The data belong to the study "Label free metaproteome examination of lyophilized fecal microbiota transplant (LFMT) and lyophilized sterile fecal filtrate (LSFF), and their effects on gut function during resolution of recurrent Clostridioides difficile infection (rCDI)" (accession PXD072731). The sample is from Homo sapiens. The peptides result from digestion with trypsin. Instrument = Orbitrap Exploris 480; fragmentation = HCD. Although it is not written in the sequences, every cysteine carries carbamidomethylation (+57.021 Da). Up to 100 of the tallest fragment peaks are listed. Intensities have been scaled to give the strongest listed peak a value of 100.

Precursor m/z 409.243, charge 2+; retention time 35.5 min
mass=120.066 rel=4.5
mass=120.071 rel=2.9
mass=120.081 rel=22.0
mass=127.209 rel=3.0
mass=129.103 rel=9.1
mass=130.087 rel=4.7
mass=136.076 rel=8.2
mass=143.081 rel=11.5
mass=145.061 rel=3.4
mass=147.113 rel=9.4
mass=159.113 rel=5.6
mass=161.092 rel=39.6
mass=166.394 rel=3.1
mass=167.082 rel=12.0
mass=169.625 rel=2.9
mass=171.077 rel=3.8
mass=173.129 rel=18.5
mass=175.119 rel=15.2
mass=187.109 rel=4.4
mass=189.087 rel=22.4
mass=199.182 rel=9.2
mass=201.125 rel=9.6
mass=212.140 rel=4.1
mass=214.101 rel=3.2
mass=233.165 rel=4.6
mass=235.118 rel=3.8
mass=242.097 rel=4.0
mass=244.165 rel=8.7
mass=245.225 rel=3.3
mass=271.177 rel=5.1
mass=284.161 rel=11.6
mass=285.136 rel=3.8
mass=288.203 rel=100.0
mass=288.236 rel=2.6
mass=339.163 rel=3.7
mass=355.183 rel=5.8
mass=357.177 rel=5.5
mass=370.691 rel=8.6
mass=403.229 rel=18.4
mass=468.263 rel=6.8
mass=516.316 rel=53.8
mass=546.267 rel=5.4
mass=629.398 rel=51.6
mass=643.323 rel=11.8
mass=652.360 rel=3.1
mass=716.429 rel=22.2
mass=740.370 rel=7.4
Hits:
1) TSILDLR 99%
Modifications: none
Monoisotopic mass: 816.4705 Da
Residues the ladder does not order: none
Peak annotations:
a2+: 161.09
b2-H2O+: 171.08
SI-CO internal: 173.13
y1+: 175.12
b2+: 189.09
SI internal: 201.13
y2-NH3+: 271.18
b3-H2O+: 284.16
y2+: 288.20
y3+: 403.23
y4+: 516.32
y5+: 629.40
y6+: 716.43